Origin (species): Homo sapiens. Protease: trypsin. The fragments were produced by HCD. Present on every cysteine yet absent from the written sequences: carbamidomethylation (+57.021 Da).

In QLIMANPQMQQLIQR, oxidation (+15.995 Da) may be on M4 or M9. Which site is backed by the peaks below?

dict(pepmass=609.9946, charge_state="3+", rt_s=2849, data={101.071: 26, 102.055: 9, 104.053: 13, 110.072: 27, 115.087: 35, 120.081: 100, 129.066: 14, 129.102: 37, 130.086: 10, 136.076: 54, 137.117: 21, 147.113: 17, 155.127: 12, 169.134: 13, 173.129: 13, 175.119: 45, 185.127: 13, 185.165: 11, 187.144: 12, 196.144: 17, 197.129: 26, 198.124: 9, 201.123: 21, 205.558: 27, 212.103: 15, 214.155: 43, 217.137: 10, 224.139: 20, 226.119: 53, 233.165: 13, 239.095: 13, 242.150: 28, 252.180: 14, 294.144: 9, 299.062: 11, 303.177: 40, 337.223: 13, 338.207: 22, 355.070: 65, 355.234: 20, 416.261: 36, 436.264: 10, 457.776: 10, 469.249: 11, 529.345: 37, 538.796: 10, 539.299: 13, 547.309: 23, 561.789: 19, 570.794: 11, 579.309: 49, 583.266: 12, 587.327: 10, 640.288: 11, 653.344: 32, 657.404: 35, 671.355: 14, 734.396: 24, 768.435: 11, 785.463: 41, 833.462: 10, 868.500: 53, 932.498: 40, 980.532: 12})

A modification at M9 accounts for y9++ at 579.309, b6+ at 671.355 and y7+ at 932.498, whereas one at M4 does not. Site assignment: M9 (QLIMANPQM[+15.9949]QQLIQR).

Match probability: 0.99
Marked peaks: {"101.07": "a1+", "104.05": "imm M", "175.12": "y1+", "214.16": "a2+", "224.14": "b2-H2O+", "242.15": "b2+", "303.18": "y2+", "337.22": "b3-H2O+", "338.21": "b3-NH3+", "355.23": "b3+", "416.26": "y3+", "469.25": "b4-NH3+", "529.35": "y4+", "539.30": "b5-H2O+", "547.31": "y9-CH4SO++", "570.79": "y9-NH3++", "579.31": "y9++", "653.34": "b6-H2O+", "657.40": "y5+", "671.36": "b6+", "768.44": "y6-NH3+", "785.46": "y6+", "868.50": "y7-CH4SO+", "932.50": "y7+"}